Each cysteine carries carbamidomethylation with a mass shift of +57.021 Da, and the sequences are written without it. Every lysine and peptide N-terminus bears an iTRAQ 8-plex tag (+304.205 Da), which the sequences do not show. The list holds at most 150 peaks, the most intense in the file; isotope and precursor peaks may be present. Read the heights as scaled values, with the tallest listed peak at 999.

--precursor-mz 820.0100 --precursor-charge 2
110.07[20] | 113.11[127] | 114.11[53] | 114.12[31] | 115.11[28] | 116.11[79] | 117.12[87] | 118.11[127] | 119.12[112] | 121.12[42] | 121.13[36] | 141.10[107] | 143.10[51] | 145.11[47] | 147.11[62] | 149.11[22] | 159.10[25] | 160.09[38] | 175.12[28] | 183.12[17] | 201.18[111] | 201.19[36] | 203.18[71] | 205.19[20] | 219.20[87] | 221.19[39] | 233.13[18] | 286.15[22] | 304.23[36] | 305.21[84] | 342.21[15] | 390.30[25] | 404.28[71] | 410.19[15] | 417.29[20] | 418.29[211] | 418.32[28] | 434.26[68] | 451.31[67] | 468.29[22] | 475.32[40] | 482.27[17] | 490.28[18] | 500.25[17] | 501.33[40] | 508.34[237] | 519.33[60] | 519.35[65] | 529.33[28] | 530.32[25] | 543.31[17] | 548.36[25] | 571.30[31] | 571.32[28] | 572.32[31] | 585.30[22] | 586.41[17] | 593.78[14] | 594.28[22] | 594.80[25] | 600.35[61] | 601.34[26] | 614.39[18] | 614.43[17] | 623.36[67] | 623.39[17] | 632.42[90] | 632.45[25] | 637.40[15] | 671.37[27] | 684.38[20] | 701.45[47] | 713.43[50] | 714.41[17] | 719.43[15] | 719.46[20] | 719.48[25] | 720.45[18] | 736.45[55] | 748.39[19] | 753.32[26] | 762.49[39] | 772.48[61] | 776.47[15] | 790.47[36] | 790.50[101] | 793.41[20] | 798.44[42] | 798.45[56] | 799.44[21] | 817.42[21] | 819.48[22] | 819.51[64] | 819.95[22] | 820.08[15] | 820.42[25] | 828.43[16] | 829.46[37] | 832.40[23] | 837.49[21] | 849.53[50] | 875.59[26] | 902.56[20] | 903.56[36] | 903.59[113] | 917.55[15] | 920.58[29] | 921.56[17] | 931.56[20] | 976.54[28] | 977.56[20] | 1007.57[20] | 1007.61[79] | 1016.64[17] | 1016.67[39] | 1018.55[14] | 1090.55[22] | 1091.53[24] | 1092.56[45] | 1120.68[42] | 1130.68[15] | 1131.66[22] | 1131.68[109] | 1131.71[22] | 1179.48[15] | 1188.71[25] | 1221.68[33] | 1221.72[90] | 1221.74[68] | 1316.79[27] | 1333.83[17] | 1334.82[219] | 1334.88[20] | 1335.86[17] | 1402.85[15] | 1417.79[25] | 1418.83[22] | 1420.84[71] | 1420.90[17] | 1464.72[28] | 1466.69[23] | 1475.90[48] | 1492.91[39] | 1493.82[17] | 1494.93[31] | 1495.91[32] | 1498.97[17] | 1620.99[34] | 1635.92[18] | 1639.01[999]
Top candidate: LTLSALLDGK 0.95
Elemental formula: C60[13C]14H131N17[15N]2O21
Calculated monoisotopic mass: 1638.0177 Da
Backbone bonds with an ion: 9 of 9
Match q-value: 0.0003
Order taken from the database: none
Peak assignments:
451.31 y1
508.34 y2
623.36 y3
736.45 y4
849.53 y5
920.58 y6
1007.61 y7
1120.68 y8
1221.74 y9
418.29 b1
519.35 b2
632.42 b3
719.46 b4
790.50 b5
903.59 b6
1016.67 b7
1131.68 b8
1188.71 b9
719.43 y4-NH3
902.56 y6-H2O
903.56 y6-NH3
501.33 b2-H2O
701.45 b4-H2O
772.48 b5-H2O
390.30 a1
1639.01 precursor
113.11 tag reporter
114.11 tag reporter
114.12 tag reporter
115.11 tag reporter
116.11 tag reporter
117.12 tag reporter
118.11 tag reporter
119.12 tag reporter
121.12 tag reporter

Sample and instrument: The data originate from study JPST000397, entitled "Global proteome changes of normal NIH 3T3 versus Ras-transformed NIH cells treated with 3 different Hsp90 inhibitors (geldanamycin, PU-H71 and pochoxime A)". Sample source (organism): Mus musculus. Cleaved with trypsin. Instrument for these spectra: TripleTOF 5600.